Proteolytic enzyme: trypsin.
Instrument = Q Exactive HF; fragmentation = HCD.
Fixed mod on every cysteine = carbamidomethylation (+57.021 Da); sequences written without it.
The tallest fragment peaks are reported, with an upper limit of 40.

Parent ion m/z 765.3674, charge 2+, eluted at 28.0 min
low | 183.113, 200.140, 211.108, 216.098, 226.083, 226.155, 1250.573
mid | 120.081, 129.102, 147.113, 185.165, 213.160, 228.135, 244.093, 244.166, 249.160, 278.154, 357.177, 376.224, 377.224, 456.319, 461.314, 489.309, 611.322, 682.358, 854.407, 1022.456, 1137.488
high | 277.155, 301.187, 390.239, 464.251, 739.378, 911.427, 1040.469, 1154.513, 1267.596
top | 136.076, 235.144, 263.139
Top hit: YVINEGDGAFYGPK
Confidence in the match: 0.99
Close rivals: n/a
Formula: C71H100N16O22 | Theoretical neutral mass: 1528.7198 Da | Error: +0.3 ppm | Matched intensity: 85% | Backbone bonds with an ion: 12 of 13 | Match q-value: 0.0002
Identified fragments: 120.08 (imm F); 129.10 (y1-H2O); 136.08 (imm Y); 147.11 (y1); 185.17 (internal VI-CO); 200.14 (internal IN-CO); 213.16 (internal VI); 216.10 (internal NE-CO); 226.08 (internal NE-H2O); 226.16 (y2-H2O); 228.14 (internal IN); 235.14 (a2); 244.09 (internal NE); 244.17 (y2); 263.14 (b2); 301.19 (y3); 357.18 (internal INE); 376.22 (b3); 464.25 (y4); 611.32 (y5); 682.36 (y6); 739.38 (y7); 854.41 (y8); 911.43 (y9); 1022.46 (y10-H2O); 1040.47 (y10); 1137.49 (y11-NH3); 1154.51 (y11); 1250.57 (y12-NH3); 1267.60 (y12)